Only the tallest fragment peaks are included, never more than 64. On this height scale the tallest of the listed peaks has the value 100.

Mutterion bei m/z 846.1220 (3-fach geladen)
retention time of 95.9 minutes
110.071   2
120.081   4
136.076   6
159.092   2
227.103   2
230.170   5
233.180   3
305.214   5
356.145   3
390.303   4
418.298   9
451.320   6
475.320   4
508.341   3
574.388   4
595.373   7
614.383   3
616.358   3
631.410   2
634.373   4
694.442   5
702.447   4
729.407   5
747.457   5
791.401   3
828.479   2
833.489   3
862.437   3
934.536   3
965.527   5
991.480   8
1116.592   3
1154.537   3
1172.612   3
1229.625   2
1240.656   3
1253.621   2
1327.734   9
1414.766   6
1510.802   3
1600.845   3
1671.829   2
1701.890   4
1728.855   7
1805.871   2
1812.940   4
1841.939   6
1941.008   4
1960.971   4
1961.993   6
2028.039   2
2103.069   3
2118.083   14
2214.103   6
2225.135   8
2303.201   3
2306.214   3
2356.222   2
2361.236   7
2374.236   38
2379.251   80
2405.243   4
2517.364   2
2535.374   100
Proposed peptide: (+304.21)-EISLW(+31.99)FQPEELVDYK(+304.21) (40%)
Identified fragments: 451.320 -> y1 | 136.076 -> immonium Y | 305.214 -> whole tag | 747.457 -> b4 | 729.407 -> y3 | 965.527 -> b5 | 120.081 -> immonium F | 634.373 -> b3 | 614.383 -> y2 | 1240.656 -> b7 | 616.358 -> b3-H2O | 159.092 -> immonium W | 828.479 -> y4

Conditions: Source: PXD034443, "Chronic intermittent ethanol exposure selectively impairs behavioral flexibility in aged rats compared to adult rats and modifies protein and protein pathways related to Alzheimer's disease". The material is from Rattus norvegicus. The sample: material: hippocampus; time: young adult (8 weeks old at start); tmt mix: ethanol gavage and water gavage rats; fraction: 24. The protein sample was treated with trypsin for digestion. Spectra from Q Exactive HF.